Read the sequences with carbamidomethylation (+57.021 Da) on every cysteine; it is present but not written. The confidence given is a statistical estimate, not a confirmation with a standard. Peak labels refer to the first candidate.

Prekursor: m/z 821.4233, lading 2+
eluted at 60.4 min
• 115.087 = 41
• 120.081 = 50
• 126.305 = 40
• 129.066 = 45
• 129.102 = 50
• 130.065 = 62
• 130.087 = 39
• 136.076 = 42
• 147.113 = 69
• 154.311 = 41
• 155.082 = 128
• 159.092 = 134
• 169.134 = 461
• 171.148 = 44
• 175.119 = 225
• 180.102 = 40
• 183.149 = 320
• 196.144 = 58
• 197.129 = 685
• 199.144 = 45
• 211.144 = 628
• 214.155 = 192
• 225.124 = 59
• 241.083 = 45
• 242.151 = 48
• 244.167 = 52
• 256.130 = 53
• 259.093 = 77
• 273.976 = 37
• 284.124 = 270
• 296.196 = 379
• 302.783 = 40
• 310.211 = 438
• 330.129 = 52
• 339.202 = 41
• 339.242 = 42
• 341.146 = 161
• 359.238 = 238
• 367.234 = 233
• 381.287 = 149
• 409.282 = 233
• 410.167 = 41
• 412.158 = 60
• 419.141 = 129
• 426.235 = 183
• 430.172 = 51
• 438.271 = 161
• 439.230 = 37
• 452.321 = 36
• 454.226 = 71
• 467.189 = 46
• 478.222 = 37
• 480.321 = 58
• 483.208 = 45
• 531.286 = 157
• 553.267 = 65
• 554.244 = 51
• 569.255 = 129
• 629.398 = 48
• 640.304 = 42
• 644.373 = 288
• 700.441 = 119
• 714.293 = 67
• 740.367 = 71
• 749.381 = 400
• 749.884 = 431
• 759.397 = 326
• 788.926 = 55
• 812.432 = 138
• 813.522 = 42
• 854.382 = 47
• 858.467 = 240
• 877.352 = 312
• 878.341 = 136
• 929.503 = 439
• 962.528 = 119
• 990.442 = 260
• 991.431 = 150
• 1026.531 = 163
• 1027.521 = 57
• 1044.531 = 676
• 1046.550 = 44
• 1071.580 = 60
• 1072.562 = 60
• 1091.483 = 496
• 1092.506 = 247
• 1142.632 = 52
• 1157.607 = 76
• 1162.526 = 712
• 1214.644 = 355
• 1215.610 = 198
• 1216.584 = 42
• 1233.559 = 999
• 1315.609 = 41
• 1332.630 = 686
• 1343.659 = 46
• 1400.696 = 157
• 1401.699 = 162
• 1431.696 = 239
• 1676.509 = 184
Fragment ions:
mz,ion
136.076,imm Y
175.119,y1
183.149,a2
211.144,b2
242.151,internal VAA
296.196,internal PVV
310.211,b3
367.234,internal PVVA
381.287,a4
409.282,b4
438.271,internal PVVAA
439.230,y3
452.321,a5
480.321,b5
714.293,y5
877.352,y6
990.442,y7
1091.483,y8
1162.526,y9
1233.559,y10
1315.609,y11-NH3
1332.630,y11
1431.696,y12
Peptide: LPVVAATIYCN(deam)TYR, probability 98%
Modified residues: deamidation on N11
Calculated mass: 1640.8232 Da
Error: +5.4 ppm
Matched intensity: 40%
Residues the ladder does not order: L1-P2, C10-N11, T12-Y13

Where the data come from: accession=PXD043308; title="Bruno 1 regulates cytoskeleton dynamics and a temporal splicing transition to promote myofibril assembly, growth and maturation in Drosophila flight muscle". The sample originates from Drosophila melanogaster. Proteolysis was carried out with trypsin. Fragment spectra were generated by HCD and measured on Q Exactive HF.